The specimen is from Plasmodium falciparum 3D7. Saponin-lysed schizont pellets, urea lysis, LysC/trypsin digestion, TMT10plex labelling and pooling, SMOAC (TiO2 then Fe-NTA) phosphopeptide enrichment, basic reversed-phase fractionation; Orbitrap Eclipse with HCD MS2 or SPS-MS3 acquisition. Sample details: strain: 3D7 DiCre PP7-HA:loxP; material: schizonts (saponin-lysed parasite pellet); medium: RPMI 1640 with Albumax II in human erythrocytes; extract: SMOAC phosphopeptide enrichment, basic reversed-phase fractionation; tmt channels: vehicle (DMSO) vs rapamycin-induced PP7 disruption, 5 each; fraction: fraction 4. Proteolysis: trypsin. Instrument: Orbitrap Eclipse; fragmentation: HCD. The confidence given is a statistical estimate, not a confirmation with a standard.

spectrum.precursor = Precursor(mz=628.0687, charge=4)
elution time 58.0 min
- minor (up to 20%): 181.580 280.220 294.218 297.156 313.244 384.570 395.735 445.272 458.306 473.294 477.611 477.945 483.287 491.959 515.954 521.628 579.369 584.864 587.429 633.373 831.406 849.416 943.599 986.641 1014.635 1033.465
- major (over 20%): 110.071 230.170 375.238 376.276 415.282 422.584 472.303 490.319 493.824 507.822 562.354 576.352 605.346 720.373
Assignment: [+229.1629]-K[+229.1629]IENAHNLS[+79.9663]DEDDNK[+229.1629]
Probability: 0.99
PTMs: a TMT 6/10/11-plex tag on the N-terminus, a TMT 6/10/11-plex tag on K1, phosphorylation on S9 and a TMT 6/10/11-plex tag on K15 | Elemental formula: C94[13C]12H173N25[15N]3O39P | Precursor mass error: -0.4 ppm | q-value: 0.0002 | Residues whose order the peaks leave open: I2-E3, L8-D10
Marked peaks: 376.276 [y1 +K[+229.1629]], 490.319 [y2 +N], 605.346 [y3 +D], 720.373 [y4 +D], 849.416 [y5 +E], 587.429 [b1 +[+229.1629]-K[+229.1629]], 294.218 [b1++], 415.282 [b3++ +IE], 943.599 [b4 +N], 472.303 [b4++], 1014.635 [b5 +A], 507.822 [b5++], 576.352 [b6++ +H], 384.570 [b6+++], 633.373 [b7++ +N], 422.584 [b7+++], 473.294 [y2-NH3], 831.406 [y5-H2O], 1033.465 [y7-H3PO4], 986.641 [a5], 110.071 [immonium H], 230.170 [whole tag]